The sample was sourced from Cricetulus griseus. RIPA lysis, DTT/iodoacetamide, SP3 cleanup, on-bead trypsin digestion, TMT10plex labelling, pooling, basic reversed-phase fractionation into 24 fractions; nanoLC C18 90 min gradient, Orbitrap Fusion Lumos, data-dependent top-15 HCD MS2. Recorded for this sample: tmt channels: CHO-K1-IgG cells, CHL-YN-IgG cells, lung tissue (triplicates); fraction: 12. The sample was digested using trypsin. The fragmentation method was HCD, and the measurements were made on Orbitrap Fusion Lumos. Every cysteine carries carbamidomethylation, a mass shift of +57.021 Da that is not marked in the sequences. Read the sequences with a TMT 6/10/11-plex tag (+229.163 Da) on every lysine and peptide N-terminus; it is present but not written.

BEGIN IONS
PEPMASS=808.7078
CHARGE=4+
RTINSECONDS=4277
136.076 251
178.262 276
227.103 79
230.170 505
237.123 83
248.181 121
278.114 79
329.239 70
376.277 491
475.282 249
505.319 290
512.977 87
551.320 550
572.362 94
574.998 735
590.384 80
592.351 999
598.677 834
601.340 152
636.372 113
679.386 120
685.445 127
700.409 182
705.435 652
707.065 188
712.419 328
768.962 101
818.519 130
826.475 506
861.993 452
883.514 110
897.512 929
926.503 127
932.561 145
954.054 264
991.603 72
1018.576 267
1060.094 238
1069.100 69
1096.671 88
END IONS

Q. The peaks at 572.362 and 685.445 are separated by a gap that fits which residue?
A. A residue mass of 113.084, that of leucine or isoleucine (L/I), matches the observed gap of 113.083.

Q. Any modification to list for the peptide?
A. None to report.

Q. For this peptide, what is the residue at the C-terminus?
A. Lysine (K).

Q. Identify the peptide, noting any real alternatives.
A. {"VSVGIHKEDIDAAIETYNLLSEK": "99%"}

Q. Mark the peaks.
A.
376.277: y1
505.319: y2
592.351: y3
705.435: y4
818.519: y5
932.561: y6
329.239: b1
572.362: b4
685.445: b5
590.384: b7++
712.419: b9++
475.282: b9+++
768.962: b10++
512.977: b10+++
826.475: b11++
551.320: b11+++
861.993: b12++
574.998: b12+++
897.512: b13++
598.677: b13+++
954.054: b14++
636.372: b14+++
1018.576: b15++
679.386: b15+++
1069.100: b16++
1060.094: b16-H2O++
278.114: int(YN)
136.076: Y immonium
230.170: whole tag

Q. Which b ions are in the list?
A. b1, b4, b5, b7, b9, b10, b11, b12, b13, b14, b15 and b16.

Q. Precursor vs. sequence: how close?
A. The calculated m/z comes out at 808.7075, for an error of +0.4 ppm.